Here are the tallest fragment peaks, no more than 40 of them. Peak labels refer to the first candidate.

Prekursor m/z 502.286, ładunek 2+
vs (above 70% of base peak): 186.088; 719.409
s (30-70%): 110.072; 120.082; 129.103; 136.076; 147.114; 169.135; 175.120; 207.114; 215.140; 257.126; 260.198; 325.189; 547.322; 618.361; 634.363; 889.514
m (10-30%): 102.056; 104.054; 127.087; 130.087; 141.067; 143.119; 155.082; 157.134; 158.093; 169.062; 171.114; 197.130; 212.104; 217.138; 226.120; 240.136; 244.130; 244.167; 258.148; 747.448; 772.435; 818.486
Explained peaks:
ion	m/z
y1 +K	147.114
y2 +I	260.198
y6	634.363
y7 +L	747.448
y8 +A	818.486
b2 +AN	186.088
b3 +A	257.126
y1-H2O	129.103
y1-NH3	130.087
b2-NH3	169.062
a2	158.093
GSV-H2O internal	226.120
GSV internal	244.130
immonium M	104.054
Top hit: ANALMGSVIK (prob. 99%)
PTMs: none
Elemental formula: C43H78N12O13S
Monoisotopic mass: 1002.5532 Da
Explained intensity: 37%
Bond coverage: 5 of 9
Protein: glutamate--tRNA ligase (GUS1, A0A1D8PQL8)
Location: 138-147
Taxon: Candida albicans
Precursor neutral mass: 1002.557 Da
Likely also present: IGITASALTR [z=2] - b2 171.114, y1 175.120, y5 547.322, y6 618.361, y7 719.409, y9 889.514

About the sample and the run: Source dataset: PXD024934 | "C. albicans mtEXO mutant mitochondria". Sampled organism(s): Candida albicans. enzyme=trypsin. Spectra were acquired by HCD fragmentation; the instrument was LTQ Orbitrap Elite.